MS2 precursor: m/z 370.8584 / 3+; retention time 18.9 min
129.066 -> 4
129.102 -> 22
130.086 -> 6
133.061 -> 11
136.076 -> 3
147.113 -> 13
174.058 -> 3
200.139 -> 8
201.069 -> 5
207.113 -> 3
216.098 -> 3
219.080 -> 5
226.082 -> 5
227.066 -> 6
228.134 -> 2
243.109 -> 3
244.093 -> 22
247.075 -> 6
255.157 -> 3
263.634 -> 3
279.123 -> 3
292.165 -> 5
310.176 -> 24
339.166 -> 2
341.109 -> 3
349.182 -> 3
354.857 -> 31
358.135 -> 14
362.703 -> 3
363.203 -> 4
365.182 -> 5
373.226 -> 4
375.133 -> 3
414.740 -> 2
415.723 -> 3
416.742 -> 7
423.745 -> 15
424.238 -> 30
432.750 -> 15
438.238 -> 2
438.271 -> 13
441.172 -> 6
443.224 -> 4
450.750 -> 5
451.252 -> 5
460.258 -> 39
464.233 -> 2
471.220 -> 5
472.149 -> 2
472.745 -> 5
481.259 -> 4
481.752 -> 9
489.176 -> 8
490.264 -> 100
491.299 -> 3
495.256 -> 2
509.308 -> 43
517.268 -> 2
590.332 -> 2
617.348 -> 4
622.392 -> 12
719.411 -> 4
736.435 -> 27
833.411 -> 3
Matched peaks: 129.102 [y1-H2O], 130.086 [y1-NH3], 136.076 [imm. Y], 147.113 [y1], 200.139 [int. AK], 216.098 [int. DQ-CO], 219.080 [a2], 228.134 [int. NI], 243.109 [int. QN], 244.093 [int. DQ], 247.075 [b2], 255.157 [y4²⁺], 292.165 [y2-H2O], 310.176 [y2], 358.135 [int. DQN], 363.203 [int. AKY], 365.182 [p-NH3³⁺], 375.133 [b3], 424.238 [y7-NH3²⁺], 432.750 [y7²⁺], 438.271 [y3], 471.220 [int. DQNI], 472.149 [b4-NH3], 481.259 [y8-H2O²⁺], 481.752 [y8-NH3²⁺], 489.176 [b4], 490.264 [y8²⁺], 491.299 [y4-H2O], 509.308 [y4], 622.392 [y5], 719.411 [y6-NH3], 736.435 [y6]
Possible identities: {"MDQNIAKYK": "99%"}
PTMs: none
Monoisotopic mass: 1109.5539 Da
Mass error: -0.5 ppm
Intensity explained: 68%
Bonds covered: 8 of 8
Neutral mass: 1109.553 Da

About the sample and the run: Experimental condition: run type: standard. Fragmentation type: HCD. No biological sample was used; the peptides were synthesised.